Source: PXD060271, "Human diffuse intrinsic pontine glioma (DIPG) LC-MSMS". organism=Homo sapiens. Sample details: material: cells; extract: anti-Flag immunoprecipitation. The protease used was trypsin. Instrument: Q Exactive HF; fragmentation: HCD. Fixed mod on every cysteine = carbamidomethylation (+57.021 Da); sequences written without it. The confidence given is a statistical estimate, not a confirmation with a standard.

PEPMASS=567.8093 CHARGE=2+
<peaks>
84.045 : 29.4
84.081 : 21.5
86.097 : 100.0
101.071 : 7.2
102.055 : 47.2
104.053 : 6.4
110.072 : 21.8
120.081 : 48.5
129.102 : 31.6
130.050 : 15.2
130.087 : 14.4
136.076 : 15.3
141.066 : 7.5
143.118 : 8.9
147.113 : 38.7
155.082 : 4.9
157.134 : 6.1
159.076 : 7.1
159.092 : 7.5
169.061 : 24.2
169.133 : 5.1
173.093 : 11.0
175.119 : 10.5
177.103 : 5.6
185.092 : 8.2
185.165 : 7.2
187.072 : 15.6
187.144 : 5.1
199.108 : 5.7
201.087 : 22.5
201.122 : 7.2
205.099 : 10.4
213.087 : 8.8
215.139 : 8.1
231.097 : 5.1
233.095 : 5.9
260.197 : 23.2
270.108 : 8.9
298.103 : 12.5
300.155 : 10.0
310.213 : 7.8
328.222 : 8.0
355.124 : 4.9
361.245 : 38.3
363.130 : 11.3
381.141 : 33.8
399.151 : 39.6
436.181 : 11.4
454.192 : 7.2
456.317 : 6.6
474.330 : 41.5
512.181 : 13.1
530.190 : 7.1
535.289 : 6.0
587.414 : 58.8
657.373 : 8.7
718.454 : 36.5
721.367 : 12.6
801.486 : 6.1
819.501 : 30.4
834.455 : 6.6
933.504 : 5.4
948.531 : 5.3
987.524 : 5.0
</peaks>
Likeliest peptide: EGETMILTLK
Est. probability: 99%
Modifications: none
Theoretical neutral mass: 1133.6002 Da
Precursor mass error: +3.4 ppm
Bonds covered: 8 of 9
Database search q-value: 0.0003
Source protein: U4/U6.U5 tri-snRNP-associated protein 1 (SART1, O43290)
Residues: 268-277
Species: Homo sapiens
Order taken from the database: E1-G2
Peaks accounted for: Imm-E-18 (84.045) | Imm-K-17 (84.081) | Imm-L/I (86.097) | a1 (102.055) | Imm-M (104.053) | y1-18 (129.102) | y1-17 (130.087) | y1 (147.113) | a2 (159.076) | b2-18 (169.061) | b2 (187.072) | int(LT-28) (187.144) | int(TM-28) (205.099) | int(ET-18) (213.087) | int(LT) (215.139) | int(ET) (231.097) | int(TM) (233.095) | y2 (260.197) | b3-18 (298.103) | int(ILT-18) (310.213) | int(ILT) (328.222) | y3 (361.245) | b4-18 (399.151) | y4-18 (456.317) | y4 (474.330) | b5-18 (530.190) | y5 (587.414) | y6 (718.454) | y7-18 (801.486) | y7 (819.501)